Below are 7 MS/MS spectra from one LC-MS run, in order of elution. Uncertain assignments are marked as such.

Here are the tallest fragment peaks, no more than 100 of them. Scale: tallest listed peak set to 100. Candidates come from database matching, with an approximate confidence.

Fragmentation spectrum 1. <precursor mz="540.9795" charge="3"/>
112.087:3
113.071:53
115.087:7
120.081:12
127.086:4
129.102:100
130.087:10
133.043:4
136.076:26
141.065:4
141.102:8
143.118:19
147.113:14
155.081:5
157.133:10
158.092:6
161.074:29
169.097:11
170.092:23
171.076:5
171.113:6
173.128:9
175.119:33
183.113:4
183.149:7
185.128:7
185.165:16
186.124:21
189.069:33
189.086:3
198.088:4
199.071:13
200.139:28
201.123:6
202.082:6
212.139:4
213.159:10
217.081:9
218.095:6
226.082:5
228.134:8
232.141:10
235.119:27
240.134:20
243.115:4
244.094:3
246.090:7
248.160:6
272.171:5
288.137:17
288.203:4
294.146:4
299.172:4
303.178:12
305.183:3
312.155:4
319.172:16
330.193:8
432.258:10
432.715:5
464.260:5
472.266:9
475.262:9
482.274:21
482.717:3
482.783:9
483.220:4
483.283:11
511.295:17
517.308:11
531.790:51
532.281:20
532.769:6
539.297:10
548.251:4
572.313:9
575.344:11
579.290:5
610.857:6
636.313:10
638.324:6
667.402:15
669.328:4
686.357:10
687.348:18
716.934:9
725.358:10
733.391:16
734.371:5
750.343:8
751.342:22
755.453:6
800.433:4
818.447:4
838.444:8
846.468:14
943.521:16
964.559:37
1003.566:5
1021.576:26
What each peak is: 147.113 (y1 +K); 248.160 (y2 +T); 482.274 (y4 +PH); 1021.576 (y9); 511.295 (y9++); 575.344 (y10++ +K); 610.857 (y11++ +A); 667.402 (y12++ +L); 716.934 (y13++ +V); 189.069 (b2 +GM); 288.137 (b3 +V); 472.266 (b5 +LA); 129.102 (y1-H2O); 130.087 (y1-NH3); 464.260 (y4-H2O); 1003.566 (y9-H2O); 161.074 (a2)
What it could be:
- GMVLAKPGSIK(+57.02)PHTK [45%]
- GMVLAK(+57.02)PGSIKPHTK [20%]
- something else [35%]
The doubt is over which residue is modified.

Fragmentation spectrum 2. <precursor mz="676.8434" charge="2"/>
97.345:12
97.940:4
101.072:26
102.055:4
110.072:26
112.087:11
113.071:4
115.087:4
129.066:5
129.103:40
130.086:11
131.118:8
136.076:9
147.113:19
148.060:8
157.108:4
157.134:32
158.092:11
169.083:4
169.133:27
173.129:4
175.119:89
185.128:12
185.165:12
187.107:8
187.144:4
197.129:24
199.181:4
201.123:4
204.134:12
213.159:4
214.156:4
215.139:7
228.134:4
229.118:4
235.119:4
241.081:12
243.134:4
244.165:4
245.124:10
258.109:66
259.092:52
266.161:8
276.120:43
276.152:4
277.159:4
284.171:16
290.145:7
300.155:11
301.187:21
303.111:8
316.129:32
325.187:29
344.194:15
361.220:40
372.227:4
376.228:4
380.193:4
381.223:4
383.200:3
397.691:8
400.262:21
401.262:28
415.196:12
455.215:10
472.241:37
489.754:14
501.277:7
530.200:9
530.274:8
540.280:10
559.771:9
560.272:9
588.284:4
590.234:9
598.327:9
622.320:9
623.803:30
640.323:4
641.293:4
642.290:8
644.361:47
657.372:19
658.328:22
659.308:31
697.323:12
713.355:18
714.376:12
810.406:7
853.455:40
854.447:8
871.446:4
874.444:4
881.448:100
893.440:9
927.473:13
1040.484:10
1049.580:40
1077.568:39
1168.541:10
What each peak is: 148.060 (y1 +E); 276.120 (y2 +Q); 472.241 (y4 +PV); 640.323 (y6 +PA); 1040.484 (y9 +ERD); 1168.541 (y10 +Q); 185.128 (b2 +AI); 598.327 (b5 +QER); 713.355 (b6 +D); 810.406 (b7 +P); 881.448 (b8 +A); 489.754 (b9++ +P); 1077.568 (b10 +V); 258.109 (y2-H2O); 259.092 (y2-NH3); 455.215 (y4-NH3); 622.320 (y6-H2O); 893.440 (y8-H2O); 530.274 (b10-H2O++); 157.134 (a2); 853.455 (a8); 325.187 (int. PVQ); 101.072 (Imm-Q); 102.055 (Imm-E); 112.087 (Imm-R-NH3)
What it could be:
- AIQERDPAPVQE [99%]
Modified residues: none
Intensity explained: 39%
Organism: Moorella thermoacetica

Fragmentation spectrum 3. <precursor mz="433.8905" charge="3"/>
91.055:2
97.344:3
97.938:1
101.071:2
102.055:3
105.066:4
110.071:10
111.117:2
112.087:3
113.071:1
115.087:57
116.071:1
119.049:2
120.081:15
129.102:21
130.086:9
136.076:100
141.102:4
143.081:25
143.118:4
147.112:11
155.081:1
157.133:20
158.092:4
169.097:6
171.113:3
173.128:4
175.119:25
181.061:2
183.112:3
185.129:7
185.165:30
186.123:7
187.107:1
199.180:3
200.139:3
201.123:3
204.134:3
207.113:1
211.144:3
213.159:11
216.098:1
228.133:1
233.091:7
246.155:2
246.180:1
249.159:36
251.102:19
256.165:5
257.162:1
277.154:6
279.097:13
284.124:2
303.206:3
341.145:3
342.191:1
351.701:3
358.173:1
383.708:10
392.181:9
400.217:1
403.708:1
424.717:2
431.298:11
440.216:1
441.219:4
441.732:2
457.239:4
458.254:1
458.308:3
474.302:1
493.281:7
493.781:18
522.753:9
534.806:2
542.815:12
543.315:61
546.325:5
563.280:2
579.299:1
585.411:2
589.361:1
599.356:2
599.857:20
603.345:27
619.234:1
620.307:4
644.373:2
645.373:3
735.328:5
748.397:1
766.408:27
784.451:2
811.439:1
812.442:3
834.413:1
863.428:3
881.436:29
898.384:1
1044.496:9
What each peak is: 147.112 (y1 +K); 246.180 (y2 +V); 431.298 (y3 +K(+57.02)); 546.325 (y4 +D); 603.345 (y5 +G); 766.408 (y6 +Y); 383.708 (y6++); 881.436 (y7 +D); 441.219 (y7++); 1044.496 (y8 +Y); 522.753 (y8++); 579.299 (y9++ +L); 143.081 (b2 +AA); 256.165 (b3 +L); 129.102 (y1-H2O); 130.086 (y1-NH3); 748.397 (y6-H2O); 863.428 (y7-H2O); 115.087 (a2); 157.133 (int. AL-CO); 185.129 (int. AL); 249.159 (int. LY-CO); 251.102 (int. YD-CO); 277.154 (int. LY); 279.097 (int. YD); 358.173 (int. GDK(+57.02)); 392.181 (int. LYD); 400.217 (int. DK(+57.02)V); 457.239 (int. GDK(+57.02)V); 136.076 (Imm-Y)
What it could be:
- AALYDYGDK(+57.02)VK [75%]
- something else [25%]

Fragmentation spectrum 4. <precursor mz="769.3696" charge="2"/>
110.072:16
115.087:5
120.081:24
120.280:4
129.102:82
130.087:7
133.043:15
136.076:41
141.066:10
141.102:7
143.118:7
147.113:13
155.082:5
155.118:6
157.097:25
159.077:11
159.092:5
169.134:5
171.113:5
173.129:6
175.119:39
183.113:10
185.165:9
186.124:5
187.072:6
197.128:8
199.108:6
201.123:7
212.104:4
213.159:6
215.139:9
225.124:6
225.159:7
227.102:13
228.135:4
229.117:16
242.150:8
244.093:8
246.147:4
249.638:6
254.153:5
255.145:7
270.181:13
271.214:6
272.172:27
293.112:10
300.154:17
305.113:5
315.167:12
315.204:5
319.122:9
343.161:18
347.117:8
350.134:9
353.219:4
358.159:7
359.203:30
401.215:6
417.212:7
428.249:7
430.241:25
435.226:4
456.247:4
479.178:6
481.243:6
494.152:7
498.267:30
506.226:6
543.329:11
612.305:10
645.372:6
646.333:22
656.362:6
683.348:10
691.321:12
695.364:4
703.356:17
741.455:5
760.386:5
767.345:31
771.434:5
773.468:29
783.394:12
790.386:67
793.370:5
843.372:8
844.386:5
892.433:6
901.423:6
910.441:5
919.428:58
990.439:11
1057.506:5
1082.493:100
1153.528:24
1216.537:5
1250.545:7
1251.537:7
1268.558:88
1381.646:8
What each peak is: 175.119 (y1 +R); 272.172 (y2 +P); 359.203 (y3 +S); 430.241 (y4 +A); 543.329 (y5 +I); 703.356 (y6 +C(+57.02)); 790.386 (y7 +S); 919.428 (y8 +E); 1082.493 (y9 +Y); 1153.528 (y10 +A); 1268.558 (y11 +N(+0.98)); 1381.646 (y12 +I); 691.321 (y12++); 157.097 (b2 +GV); 270.181 (b3 +I); 456.247 (b5 +N(+0.98)A); 255.145 (y2-NH3); 901.423 (y8-H2O); 1250.545 (y11-H2O); 1251.537 (y11-NH3); 129.102 (a2); 428.249 (a5); 141.066 (int. AS-H2O); 159.077 (int. AS); 185.165 (int. VI-CO); 187.072 (int. N(+0.98)A); 201.123 (int. IN(+0.98)-CO); 213.159 (int. VI); 229.117 (int. IN(+0.98)); 293.112 (int. YE); 300.154 (int. IN(+0.98)A); 350.134 (int. N(+0.98)AY); 479.178 (int. N(+0.98)AYE); 133.043 (Imm-C(cam)); 136.076 (Imm-Y)
What it could be:
- GVIN(+0.98)AYESC(+57.02)IASPR [99%]
Modified residues: deamidation on N4 and carbamidomethylation on C9
Intensity explained: 60%
Organism: Moorella thermoacetica

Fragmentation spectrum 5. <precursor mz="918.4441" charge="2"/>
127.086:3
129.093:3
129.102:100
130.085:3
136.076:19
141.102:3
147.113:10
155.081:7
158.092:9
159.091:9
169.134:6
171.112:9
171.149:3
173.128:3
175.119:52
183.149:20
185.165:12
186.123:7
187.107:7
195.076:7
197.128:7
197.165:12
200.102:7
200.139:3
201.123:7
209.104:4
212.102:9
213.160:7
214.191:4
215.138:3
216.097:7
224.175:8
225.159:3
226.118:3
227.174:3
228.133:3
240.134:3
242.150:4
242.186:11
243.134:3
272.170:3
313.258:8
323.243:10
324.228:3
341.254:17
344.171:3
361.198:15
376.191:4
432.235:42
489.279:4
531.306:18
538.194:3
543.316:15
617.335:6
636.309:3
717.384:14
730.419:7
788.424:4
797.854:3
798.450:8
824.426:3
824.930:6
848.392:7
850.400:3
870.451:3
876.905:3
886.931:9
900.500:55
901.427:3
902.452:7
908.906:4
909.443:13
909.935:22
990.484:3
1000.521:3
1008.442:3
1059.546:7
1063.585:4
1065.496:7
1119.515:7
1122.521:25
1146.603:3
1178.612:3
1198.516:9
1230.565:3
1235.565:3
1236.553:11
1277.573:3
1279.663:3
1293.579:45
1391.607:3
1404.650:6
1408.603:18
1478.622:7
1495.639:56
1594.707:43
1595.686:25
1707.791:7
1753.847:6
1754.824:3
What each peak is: 175.119 (y1 +R); 361.198 (y2 +W); 432.235 (y3 +A); 531.306 (y4 +V); 717.384 (y5 +W); 788.424 (y6 +A); 902.452 (y7 +N); 1065.496 (y8 +M(+31.99)); 1122.521 (y9 +G); 1236.553 (y10 +N); 1293.579 (y11 +G); 1408.603 (y12 +D); 1495.639 (y13 +S); 1594.707 (y14 +V); 797.854 (y14++); 1707.791 (y15 +I); 242.186 (b2 +KI); 341.254 (b3 +V); 543.316 (b5 +SD); 1119.515 (b11); 1404.650 (b13 +WV); 158.092 (y1-NH3); 344.171 (y2-NH3); 1478.622 (y13-NH3); 224.175 (b2-H2O); 225.159 (b2-NH3); 323.243 (b3-H2O); 324.228 (b3-NH3); 214.191 (a2); 313.258 (a3); 909.443 (precursor-H2O++); 909.935 (precursor-NH3++); 171.112 (int. VA); 185.165 (int. IV-CO); 187.107 (int. VS); 213.160 (int. IV); 159.091 (Imm-W)
What it could be:
- KIVSDGNGM(+31.99)NAWVAWR [90%]
Modified residues: dioxidation on M9
Intensity explained: 53%
Organism: Gallus gallus

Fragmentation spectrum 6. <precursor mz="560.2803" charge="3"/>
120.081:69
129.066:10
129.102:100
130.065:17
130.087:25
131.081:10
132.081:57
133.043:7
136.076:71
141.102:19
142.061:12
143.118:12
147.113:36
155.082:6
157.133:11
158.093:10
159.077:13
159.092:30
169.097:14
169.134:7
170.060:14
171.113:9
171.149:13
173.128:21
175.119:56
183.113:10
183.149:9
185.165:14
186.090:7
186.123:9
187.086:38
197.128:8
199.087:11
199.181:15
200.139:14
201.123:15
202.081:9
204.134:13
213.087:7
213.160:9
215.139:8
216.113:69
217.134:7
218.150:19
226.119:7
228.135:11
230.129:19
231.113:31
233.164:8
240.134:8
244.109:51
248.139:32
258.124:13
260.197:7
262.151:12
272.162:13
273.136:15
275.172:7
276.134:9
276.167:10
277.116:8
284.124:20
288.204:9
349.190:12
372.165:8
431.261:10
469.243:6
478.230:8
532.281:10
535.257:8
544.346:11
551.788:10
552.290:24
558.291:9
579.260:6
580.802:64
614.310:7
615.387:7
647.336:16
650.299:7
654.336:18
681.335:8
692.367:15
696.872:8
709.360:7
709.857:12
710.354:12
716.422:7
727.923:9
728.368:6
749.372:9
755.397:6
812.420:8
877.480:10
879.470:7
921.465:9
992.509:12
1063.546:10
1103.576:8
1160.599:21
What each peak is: 147.113 (y1 +K); 218.150 (y2 +A); 349.190 (y3 +M); 478.230 (y4 +E); 692.367 (y6 +TI); 877.480 (y7 +K(+57.02)); 992.509 (y8 +D); 1063.546 (y9 +A); 532.281 (y9++); 1160.599 (y10 +P); 580.802 (y10++); 654.336 (y11++ +F); 244.109 (b2 +GW); 372.165 (b3 +Q); 129.102 (y1-H2O); 130.087 (y1-NH3); 200.139 (y2-H2O); 201.123 (y2-NH3); 709.360 (y12-H2O++); 709.857 (y12-NH3++); 216.113 (a2); 284.124 (int. PAD); 469.243 (int. PADK(+57.02)); 120.081 (Imm-F); 159.092 (Imm-W); 710.354 (y12-NH3++ isotope)
What it could be:
- GWQFPADK(+57.02)TIEMAK [70%]
- something else [30%]

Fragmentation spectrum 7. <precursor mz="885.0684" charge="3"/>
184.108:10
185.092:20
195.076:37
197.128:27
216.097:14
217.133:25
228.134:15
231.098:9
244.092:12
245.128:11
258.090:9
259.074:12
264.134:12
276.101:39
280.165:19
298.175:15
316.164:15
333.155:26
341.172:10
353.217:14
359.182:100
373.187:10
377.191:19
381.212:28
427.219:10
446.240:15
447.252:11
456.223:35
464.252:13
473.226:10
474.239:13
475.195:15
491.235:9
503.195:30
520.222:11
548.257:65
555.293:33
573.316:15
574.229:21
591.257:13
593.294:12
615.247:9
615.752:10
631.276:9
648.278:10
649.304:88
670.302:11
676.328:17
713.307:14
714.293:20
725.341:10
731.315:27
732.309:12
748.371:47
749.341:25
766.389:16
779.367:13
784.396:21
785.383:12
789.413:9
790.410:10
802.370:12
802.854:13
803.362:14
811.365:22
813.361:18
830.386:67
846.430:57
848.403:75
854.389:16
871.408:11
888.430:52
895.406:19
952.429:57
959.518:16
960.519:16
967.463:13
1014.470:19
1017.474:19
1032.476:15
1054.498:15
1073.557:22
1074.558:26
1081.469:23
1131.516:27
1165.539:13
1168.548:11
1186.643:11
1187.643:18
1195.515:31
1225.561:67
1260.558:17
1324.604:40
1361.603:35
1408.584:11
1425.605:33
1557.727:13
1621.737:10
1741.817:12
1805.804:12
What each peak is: 333.155 (y5++); 895.406 (y7 +MV); 952.429 (y8 +G); 1081.469 (y9 +E); 1195.515 (y10 +N); 1425.605 (y12 +TE); 713.307 (y12++); 1621.737 (y14 +PV); 811.365 (y14++); 1805.804 (y16 +PS); 276.101 (b2 +QM(+15.99)); 520.222 (b4 +PF); 591.257 (b5 +A); 648.278 (b6 +G); 848.403 (b8 +TV); 1032.476 (b10 +PS); 1408.584 (y12-NH3); 802.370 (y14-H2O++); 802.854 (y14-NH3++); 258.090 (b2-H2O); 259.074 (b2-NH3); 456.223 (b4-CH4SO); 503.195 (b4-NH3); 574.229 (b5-NH3); 731.315 (b7-H2O); 732.309 (b7-NH3); 784.396 (b8-CH4SO); 830.386 (b8-H2O); 1014.470 (b10-H2O); 280.165 (int. TVP-H2O); 298.175 (int. TVP); 316.164 (int. PFA); 373.187 (int. PFAG); 381.212 (int. VPSP); 427.219 (int. PVTE); 670.302 (int. PVTENE); 803.362 (y14-NH3++ isotope)
What it could be:
- QM(+15.99)PFAGTVPSPVTENEGMVTGNW(+31.99)R [45%]
- QM(+15.99)PFAGTVPSPVTENEGM(+31.99)VTGNWR [40%]
- something else [15%]
The doubt is over which residue is modified.

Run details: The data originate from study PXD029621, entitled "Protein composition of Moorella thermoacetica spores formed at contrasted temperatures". This sample is of Moorella thermoacetica ATCC 39073 origin. The study asks how sporulation temperature affects the structure and protein composition of Moorella thermoacetica spores. Spores were produced at the optimal (55 °C) or low-limit (45 °C) temperature, and total spore protein extracts were compared by label-free shotgun proteomics on three biological replicates per temperature. Experimental condition: strain: ATCC 39073; material: spores; treatment: sporulation at 55 °C; medium: meat liver agar; extract: total spore protein extract. The proteins were cleaved with trypsin. For these measurements the instrument was Exactive Plus and fragmentation was done by HCD.